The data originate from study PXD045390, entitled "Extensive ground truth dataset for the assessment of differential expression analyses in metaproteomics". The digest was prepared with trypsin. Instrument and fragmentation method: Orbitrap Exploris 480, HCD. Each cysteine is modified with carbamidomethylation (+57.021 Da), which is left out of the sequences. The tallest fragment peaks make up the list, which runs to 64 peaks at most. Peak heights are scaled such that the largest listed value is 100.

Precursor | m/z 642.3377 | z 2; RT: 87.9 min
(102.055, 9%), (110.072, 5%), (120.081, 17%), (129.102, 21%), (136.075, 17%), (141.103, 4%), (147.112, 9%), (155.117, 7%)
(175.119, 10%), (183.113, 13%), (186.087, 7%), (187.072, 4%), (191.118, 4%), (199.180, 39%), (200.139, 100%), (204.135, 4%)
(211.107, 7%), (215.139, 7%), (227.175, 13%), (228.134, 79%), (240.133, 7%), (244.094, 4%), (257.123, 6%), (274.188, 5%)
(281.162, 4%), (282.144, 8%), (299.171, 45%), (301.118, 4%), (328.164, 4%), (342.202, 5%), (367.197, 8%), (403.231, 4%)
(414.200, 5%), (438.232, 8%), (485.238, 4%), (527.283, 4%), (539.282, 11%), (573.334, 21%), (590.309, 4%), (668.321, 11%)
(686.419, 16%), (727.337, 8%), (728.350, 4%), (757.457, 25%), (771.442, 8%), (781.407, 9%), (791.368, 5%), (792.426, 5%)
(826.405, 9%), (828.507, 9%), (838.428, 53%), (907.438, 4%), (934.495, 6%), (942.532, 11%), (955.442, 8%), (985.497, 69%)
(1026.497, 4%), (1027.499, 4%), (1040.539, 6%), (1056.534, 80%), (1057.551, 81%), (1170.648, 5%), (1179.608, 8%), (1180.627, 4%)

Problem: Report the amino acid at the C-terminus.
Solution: Lysine (K).

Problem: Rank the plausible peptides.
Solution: NLAFGLETAGYK
Assignment confidence: high

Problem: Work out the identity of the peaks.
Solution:
* 200.139 = a2
* 1056.534 = y10
* 228.134 = b2
* 985.497 = y9
* 838.428 = y8
* 299.171 = b3
* 129.102 = y1-H2O
* 136.075 = imm Y
* 120.081 = imm F
* 539.282 = y5
* 668.321 = y6
* 147.112 = y1
* 781.407 = y7
* 102.055 = imm E
* 282.144 = b3-NH3
* 438.232 = y4
* 367.197 = y3
* 211.107 = b2-NH3
* 281.162 = b3-H2O
Looks chimeric with: IIDNAALGLEVR [z=2] - y1 175.119, b2 227.175, y2 274.188, b3 342.202, y3 403.231, b5 527.283, y5 573.334, y6 686.419, y7 757.457, y9 942.532, y11 1170.648